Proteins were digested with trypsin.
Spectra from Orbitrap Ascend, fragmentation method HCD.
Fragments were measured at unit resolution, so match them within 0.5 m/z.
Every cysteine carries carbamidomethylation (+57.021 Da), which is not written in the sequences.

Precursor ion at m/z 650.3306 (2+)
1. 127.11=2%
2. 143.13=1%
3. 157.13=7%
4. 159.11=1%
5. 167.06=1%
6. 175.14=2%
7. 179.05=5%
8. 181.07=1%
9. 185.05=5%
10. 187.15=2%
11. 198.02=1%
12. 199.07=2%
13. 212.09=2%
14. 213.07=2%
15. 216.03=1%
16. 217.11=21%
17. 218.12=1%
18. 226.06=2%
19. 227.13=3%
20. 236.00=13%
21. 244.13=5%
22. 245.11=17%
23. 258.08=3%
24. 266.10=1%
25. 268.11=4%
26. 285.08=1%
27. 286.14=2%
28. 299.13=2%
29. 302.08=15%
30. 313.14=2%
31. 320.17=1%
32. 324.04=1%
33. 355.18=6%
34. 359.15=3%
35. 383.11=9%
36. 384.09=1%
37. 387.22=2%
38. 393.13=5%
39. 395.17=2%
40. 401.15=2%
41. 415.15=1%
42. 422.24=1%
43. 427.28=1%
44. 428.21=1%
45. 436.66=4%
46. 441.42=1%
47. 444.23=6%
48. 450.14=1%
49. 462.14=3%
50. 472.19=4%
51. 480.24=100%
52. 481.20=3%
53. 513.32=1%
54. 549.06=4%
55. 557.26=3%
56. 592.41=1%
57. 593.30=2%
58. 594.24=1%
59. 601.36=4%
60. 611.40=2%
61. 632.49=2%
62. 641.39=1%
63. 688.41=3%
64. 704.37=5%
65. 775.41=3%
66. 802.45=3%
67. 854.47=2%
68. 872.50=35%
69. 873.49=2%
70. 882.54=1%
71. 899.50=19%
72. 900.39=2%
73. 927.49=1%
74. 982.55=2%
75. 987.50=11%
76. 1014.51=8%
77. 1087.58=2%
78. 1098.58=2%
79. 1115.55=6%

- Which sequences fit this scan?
  AIQDPAFSDGIR[+10.0083]
ID confidence: 99%

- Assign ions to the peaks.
  355.18 y3
557.26 y5
704.37 y6
775.41 y7
872.50 y8
436.66 y8++
987.50 y9
157.13 a2
802.45 a8
873.49 y8 13C

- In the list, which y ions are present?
  y3, y5, y6, y7, y8 and y9.